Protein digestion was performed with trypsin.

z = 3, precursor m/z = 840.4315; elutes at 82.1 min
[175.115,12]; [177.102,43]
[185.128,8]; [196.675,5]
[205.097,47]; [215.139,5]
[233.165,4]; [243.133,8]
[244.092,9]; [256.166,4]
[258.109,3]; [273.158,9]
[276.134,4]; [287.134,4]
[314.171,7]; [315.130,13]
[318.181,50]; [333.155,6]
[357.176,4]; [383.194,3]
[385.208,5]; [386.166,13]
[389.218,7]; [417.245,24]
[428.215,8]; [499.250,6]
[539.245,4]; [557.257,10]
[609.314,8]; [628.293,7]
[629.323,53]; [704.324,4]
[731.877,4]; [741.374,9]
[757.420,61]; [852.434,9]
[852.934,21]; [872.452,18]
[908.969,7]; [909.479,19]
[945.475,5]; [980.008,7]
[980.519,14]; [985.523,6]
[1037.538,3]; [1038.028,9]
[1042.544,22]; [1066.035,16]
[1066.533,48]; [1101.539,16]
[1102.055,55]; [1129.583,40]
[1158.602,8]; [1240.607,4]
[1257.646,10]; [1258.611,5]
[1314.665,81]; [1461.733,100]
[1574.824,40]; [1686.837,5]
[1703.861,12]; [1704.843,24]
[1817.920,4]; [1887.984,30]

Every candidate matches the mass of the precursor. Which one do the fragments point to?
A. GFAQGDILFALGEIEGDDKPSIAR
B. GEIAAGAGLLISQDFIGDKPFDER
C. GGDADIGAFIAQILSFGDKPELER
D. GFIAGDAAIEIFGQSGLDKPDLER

D.

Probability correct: 0.99
Assignments: 177.10: a2, 185.13: int IA, 205.10: b2, 215.14: int IE-CO, 243.13: int IE, 244.09: int AGD, 256.17: int AAI, 258.11: int DAA, 287.13: y2-NH3, 314.17: int AIE, 315.13: int AGDA, 318.18: b3, 333.16: int FGQ, 357.18: int IAGD, 385.21: int AAIE, 389.22: b4, 417.25: y3, 428.22: y7-NH3^2, 629.32: y5, 757.42: y6, 852.43: y15^2, 872.45: y7, 908.97: y16^2, 945.48: b10, 980.01: y18^2, 985.52: y8, 1037.54: y19^2, 1042.54: y9, 1066.04: y20^2, 1101.54: y21^2, 1129.58: y10, 1240.61: y11-NH3, 1257.65: y11, 1314.67: y12, 1461.73: y13, 1574.82: y14, 1686.84: y15-NH3, 1703.86: y15, 1887.98: y17